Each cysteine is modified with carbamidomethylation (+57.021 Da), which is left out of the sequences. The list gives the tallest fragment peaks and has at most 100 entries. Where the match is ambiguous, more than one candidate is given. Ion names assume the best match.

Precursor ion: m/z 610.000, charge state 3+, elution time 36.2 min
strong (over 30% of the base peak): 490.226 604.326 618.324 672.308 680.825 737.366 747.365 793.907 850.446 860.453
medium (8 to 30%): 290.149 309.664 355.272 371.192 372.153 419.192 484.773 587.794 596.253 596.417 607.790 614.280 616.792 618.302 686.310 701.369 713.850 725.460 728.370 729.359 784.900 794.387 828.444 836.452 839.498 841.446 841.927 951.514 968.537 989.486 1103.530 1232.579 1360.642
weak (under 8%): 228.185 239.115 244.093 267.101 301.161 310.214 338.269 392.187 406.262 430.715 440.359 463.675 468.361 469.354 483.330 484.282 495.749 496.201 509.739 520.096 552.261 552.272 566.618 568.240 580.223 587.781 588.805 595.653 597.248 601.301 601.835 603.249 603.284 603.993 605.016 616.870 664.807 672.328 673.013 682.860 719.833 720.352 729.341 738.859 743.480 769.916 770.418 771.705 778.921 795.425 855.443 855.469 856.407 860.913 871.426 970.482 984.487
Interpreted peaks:
internal-EN: 244.093
y2: 290.149
y5(2+): 309.664
b3: 355.272
internal-IQE: 371.192
internal-QEN: 372.153
y3: 419.192
a4: 440.359
b4: 468.361
b8(2+): 484.773
y4: 490.226
y9(2+): 552.272
b5: 596.417
y5-NH3: 601.301
precursor-H2O(3+): 603.993
precursor-NH3(3+): 604.326
y10-H2O(2+): 607.790
y10(2+): 616.792
y5: 618.324
y11-NH3(2+): 672.308
y11(2+): 680.825
b6: 725.460
y12-H2O(2+): 728.370
y6-H2O: 729.359
y12(2+): 737.366
y6: 747.365
b13(2+): 769.916
b13(2+) iso1: 770.418
y13-H2O(2+): 784.900
y13(2+): 793.907
b7: 839.498
y14-H2O(2+): 841.446
y14-NH3(2+): 841.927
y14(2+): 850.446
y7: 860.453
b8-NH3: 951.514
b8: 968.537
y8: 989.486
y9: 1103.530
y10: 1232.579
y11: 1360.642
Assignment: KLLIQENELEKAEDR (99%)
Elemental formula: C78H134N22O28
Monoisotopic mass: 1826.9738 Da
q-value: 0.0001
Neutral mass: 1826.978 Da
Residues the ladder does not order: D14-R15

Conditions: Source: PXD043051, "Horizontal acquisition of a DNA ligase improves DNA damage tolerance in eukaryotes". Sample source (organism): Adineta vaga. Sample details: material: whole animal soluble protein extract. Digestion was done with trypsin. Instrument | timsTOF Pro.